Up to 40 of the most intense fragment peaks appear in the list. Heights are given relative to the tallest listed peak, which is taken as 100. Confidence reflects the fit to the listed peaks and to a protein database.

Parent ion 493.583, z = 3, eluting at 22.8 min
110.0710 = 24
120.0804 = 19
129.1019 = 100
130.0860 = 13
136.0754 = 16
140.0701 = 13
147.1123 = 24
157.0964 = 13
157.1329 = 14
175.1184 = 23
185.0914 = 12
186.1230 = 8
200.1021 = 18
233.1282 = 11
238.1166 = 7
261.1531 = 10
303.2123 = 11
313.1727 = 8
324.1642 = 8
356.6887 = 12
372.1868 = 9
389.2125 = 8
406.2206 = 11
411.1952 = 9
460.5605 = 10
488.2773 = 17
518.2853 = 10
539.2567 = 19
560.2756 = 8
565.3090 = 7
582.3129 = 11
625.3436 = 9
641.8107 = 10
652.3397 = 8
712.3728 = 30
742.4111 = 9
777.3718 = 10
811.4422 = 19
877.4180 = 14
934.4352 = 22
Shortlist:
#1 VPYGKGPSFNQER (confidence 90%)
Elemental formula: C66H99N19O20
Calculated monoisotopic mass: 1477.7314 Da
Backbone bonds with an ion: 6 of 12
From protein: Protein PRRC2C (PRRC2C, Q9Y520)
Species: Homo sapiens
Measured neutral mass: 1477.727 Da
What each peak is:
- immonium F, 120.0804
- immonium Y, 136.0754
- y1, 175.1184
- y12(3+), 460.5605
- y10(2+), 560.2756
- y11(2+), 641.8107
- y7, 877.4180
- y8, 934.4352

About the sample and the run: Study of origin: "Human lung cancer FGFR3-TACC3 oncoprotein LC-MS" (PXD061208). This sample is of Homo sapiens origin. The sample: strain: A549; material: cell lysate immunoprecipitate; genotype: FGFR3 overexpression; extract: anti-FLAG immunoprecipitation. The digest was prepared with trypsin. Instrument: Orbitrap Exploris 480; fragmentation: HCD.